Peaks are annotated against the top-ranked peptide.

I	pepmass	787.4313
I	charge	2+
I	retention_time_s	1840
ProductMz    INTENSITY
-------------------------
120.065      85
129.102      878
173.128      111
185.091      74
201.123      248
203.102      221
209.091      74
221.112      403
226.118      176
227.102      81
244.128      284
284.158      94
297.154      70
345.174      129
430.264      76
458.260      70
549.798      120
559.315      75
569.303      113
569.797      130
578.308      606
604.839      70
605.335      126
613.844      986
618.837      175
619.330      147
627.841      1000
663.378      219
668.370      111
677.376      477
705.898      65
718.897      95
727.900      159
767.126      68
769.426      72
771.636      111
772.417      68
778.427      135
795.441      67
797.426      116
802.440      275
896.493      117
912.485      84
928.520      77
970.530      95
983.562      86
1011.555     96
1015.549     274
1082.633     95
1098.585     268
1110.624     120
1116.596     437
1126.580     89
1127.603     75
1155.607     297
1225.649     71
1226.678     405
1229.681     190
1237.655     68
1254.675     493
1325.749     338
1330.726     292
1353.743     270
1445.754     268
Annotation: 627.84 (b12^2); 578.31 (b11^2); 1254.68 (b12); 677.38 (b13^2); 1116.60 (y11); 1226.68 (a12); 221.11 (y2); 1325.75 (a13); 1155.61 (b11); 1330.73 (y13); 244.13 (b2); 802.44 (b7); 1015.55 (y10); 1353.74 (b13); 1098.59 (b10); 1445.75 (y14); 201.12 (int VT); 203.10 (y2-H2O); 1229.68 (y12); 226.12 (b2-H2O); 618.84 (b12-H2O^2); 727.90 (b14^2); 619.33 (b12-NH3^2); 778.43 (parent-H2O^2); 569.80 (b11-NH3^2); 345.17 (b3); 549.80 (b10^2); 569.30 (b11-H2O^2); 668.37 (b13-H2O^2); 173.13 (int VT-CO); 718.90 (b14-H2O^2); 970.53 (b9); 120.07 (y1); 227.10 (b2-NH3); 928.52 (y9); 430.26 (a4); 458.26 (b4); 297.15 (int PAQ); 772.42 (y8); 1237.66 (b12-NH3)
Putative peptide: KDTLTSRPAQGVVTT [99%]
Chemical formula: C66H116N20O24
Calculated monoisotopic mass: 1572.8471 Da
Matched intensity: 70%
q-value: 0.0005
Protein: Fibronectin (FN1, P02751)
Neutral mass: 1572.848 Da
Residues the ladder does not order: P8-A9

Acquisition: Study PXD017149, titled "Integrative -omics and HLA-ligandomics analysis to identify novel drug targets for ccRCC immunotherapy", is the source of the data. The sample analysed here came from Homo sapiens. Sample conditions: material: tumor tissue; clinical group: clear cell renal cell carcinoma; extract: HLA class II peptides (Tü39 and L243 immunoprecipitation). The workflow contained no protease digestion step. The measurements used LTQ Orbitrap as the mass spectrometer and HCD for fragmentation.